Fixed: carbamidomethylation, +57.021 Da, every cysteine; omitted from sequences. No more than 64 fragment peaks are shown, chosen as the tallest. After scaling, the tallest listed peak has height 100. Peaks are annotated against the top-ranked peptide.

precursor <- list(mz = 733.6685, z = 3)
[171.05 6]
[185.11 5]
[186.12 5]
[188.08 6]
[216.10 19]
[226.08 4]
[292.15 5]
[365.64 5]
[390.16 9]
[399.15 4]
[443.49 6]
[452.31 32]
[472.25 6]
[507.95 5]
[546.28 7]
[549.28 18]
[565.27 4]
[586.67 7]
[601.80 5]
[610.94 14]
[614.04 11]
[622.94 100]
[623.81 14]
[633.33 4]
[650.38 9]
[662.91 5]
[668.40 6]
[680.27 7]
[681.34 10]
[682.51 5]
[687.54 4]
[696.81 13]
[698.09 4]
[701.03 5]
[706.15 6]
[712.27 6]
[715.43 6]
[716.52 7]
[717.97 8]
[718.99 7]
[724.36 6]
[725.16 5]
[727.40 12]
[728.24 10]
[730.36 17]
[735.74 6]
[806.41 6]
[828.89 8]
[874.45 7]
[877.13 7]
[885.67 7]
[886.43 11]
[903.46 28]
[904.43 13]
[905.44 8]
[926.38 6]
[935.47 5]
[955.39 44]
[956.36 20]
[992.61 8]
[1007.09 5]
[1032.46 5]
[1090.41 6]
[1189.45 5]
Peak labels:
ion	m/z
a2	188.08
b2	216.10
y2	292.15
y3	452.31
y4	549.28
y5-NH3	633.33
y5	650.38
y14++	828.89
y16++	935.47
y17++	992.61
y9	1090.41
ID: NTNVNAMHQVTDSHTPCHK[Label:13C(6)15N(2)] - firm
Monoisotopic mass: 2197.9837 Da
Precursor error: +0.0 ppm
Intensity explained: 18%
Protein: Unconventional prefoldin RPB5 interactor 1 (URI1, O94763)
Taxon: Homo sapiens
Observed mass: 2197.984 Da
Order not fixed by the main ion series: N1-T2, V4-N5, A6-V10, T11-H14, H18-K19

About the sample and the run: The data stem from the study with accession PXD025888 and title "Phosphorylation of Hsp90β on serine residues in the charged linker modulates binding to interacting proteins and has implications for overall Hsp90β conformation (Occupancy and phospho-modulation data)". The sample material stems from Homo sapiens. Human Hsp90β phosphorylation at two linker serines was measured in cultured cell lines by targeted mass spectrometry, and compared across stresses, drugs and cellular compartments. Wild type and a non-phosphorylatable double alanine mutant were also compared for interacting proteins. Instrument: Orbitrap Fusion. Low-resolution MS/MS; allow 0.5 m/z on fragment masses.